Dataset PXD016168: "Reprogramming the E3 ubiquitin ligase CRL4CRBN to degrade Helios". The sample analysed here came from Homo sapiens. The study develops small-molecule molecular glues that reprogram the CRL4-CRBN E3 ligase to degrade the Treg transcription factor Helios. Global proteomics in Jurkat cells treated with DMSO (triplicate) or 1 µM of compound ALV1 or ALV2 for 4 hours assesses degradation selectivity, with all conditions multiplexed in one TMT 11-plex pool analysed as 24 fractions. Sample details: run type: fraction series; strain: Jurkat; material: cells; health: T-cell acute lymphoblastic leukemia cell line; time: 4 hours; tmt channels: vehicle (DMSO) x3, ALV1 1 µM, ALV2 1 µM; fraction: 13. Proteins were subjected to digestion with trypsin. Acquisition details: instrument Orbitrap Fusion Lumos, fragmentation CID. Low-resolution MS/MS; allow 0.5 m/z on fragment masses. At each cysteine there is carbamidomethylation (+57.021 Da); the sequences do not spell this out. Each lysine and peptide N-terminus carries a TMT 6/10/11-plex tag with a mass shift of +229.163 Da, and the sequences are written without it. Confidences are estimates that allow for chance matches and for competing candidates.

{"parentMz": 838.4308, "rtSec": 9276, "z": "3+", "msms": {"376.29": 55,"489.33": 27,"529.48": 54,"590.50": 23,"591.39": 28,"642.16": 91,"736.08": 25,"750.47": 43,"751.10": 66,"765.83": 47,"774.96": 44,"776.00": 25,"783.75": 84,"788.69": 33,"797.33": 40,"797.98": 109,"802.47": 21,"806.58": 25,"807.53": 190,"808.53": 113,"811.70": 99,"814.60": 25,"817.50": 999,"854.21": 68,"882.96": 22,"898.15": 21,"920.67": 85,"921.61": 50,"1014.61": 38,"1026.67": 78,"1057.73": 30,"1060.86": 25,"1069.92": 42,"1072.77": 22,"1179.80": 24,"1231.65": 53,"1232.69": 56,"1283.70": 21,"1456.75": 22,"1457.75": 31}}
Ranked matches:
1) TLM[Oxidation]FFEGCPQHLGCTIK - 0.99
Modifications: oxidation on M3
Molecular formula: C106[13C]8H179N25[15N]2O30S3
Backbone bonds with an ion: 9 of 16
Organism: Homo sapiens
Neutral mass: 2512.271 Da
Order not shown by the fragments: T1-M3, F4-E6, G7-C8, P9-Q10, G13-C14
Identified fragments: 376.29 y1; 489.33 y2; 529.48 y7++; 590.50 y3; 591.39 b3; 642.16 y9++; 807.53 y5; 808.53 y5 isotope; 854.21 b12++; 920.67 y6; 921.61 y6 isotope; 1014.61 b6; 1026.67 y15-H2O++; 1057.73 y7; 1231.65 b8; 1456.75 b10